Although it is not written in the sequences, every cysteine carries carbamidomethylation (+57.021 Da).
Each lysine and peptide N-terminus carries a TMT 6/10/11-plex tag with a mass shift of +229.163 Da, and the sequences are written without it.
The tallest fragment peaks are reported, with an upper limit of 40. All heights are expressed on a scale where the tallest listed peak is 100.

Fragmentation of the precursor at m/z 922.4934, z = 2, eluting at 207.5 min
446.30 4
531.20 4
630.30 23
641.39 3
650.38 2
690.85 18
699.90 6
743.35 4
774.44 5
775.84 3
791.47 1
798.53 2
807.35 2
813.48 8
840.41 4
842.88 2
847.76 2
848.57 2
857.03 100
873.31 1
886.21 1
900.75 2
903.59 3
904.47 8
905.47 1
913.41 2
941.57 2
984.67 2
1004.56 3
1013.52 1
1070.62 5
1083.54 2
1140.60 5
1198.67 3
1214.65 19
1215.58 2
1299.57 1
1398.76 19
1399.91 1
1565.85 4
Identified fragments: 630.30 [b4], 1398.76 [b11], 1214.65 [y11], 1070.62 [b8], 774.44 [y7], 531.20 [b3], 840.41 [b6], 446.30 [y4], 1198.67 [b9], 1004.56 [y9], 903.59 [y8], 941.57 [b7], 1215.58 [y11 isotope], 1399.91 [b11 isotope]
Leading candidate: GEDVPLTEQTVSQVL
Estimated probability: 99%
Modified residues: only the fixed ones; Monoisotopic mass: 1842.9778 Da; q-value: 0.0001; Observed mass: 1842.972 Da

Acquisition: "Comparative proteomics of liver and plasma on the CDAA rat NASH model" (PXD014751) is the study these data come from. The sample was prepared from Rattus norvegicus. Sample details: strain: Han Wistar (RjHan:WI); time: 12 weeks on diet; diet: CDAA and CSAA animals mixed in one TMT plex. Peptides were generated by digestion with trypsin. Data were collected with CID fragmentation on Orbitrap Fusion Lumos. Low-resolution MS/MS; allow 0.5 m/z on fragment masses.